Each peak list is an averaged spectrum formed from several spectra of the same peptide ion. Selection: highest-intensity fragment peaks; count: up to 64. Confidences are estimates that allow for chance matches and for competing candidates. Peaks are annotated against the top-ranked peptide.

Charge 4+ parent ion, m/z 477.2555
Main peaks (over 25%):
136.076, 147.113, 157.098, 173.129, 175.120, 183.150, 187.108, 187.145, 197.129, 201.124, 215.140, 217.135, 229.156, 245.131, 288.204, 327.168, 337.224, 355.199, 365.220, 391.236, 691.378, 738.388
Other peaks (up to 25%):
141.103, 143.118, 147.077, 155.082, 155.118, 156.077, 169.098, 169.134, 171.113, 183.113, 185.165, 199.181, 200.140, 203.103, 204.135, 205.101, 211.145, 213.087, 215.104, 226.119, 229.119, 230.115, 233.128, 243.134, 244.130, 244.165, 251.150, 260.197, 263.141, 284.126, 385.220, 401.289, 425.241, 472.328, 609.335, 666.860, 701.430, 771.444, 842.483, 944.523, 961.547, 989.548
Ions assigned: 175.120 is y_1 +R; 288.204 is y_2 +I; 401.289 is y_3 +L; 472.328 is y_4 +A; 701.430 is y_6 +TQ; 961.547 is y_8 +PY; 666.860 is y_11++ +PHH; 243.134 is b_2 +EL; 944.523 is y_8-NH3; 609.335 is y_10-H2O++; 425.241 is b_4-H2O; 215.140 is a_2; 136.076 is Y immonium
Proposed peptides:
1. ELVTMPHHPYTQALIR	99%
PTMs: none
Molecular formula: C86H136N24O23S
Matched intensity: 18%
Order taken from the database: E1-L2, V3-M5, P6-H8, P9-Y10, T11-Q12

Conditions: The sample was taken from Escherichia coli. Dissociation method: HCD.